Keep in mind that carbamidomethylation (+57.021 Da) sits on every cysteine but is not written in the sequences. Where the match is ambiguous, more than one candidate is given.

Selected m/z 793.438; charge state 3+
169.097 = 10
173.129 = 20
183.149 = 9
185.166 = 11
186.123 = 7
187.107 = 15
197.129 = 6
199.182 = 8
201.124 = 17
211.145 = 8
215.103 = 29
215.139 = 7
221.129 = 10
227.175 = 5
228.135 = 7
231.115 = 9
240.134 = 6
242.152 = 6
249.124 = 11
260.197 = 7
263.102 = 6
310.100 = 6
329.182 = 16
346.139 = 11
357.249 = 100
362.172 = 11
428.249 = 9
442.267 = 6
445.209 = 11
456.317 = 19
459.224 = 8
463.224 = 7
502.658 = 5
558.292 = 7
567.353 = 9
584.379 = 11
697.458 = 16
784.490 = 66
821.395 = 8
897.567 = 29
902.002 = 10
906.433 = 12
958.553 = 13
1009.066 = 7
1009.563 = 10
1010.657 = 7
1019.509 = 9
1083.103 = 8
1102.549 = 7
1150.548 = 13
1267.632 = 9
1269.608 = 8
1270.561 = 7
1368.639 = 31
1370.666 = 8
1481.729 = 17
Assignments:
260.197: y2
357.249: y3
456.317: y4
584.379: y5
697.458: y6
784.490: y7
897.567: y8
1010.657: y9
902.002: y16++
958.553: y17++
1009.066: y18++
215.103: b2
362.172: b3
463.224: b4
1150.548: b10
1368.639: b12
1481.729: b13
567.353: y5-NH3
445.209: b4-H2O
558.292: b5-H2O
187.107: a2
173.129: LS-CO internal
183.149: PL-CO internal
197.129: VP internal
199.182: LL-CO internal
201.124: LS internal
211.145: PL internal
215.139: TL internal
221.129: FT-CO internal
227.175: LL internal
228.135: QV internal
231.115: FT-H2O internal
242.152: LQ internal
249.124: FT internal
263.102: DF internal
329.182: SLQ internal
428.249: SLQV internal
442.267: LSLQ internal
1009.563: y18++ isotope
Peptide: VDFTLSSERDFALLSLQVPLK
Certainty: confident, 99%
Mods: none; Calculated mass: 2377.2893 Da; Matched intensity: 81%; Bonds covered: 13 of 20; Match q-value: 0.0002; Measured neutral mass: 2377.292 Da

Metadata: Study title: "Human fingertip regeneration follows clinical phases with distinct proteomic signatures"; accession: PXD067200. The origin of the sample is Homo sapiens. Sample details: material: wound fluid; clinical group: fingertip amputation wound; treatment: silicone finger cap. The digest was prepared with trypsin. The measurements were made on Q Exactive HF.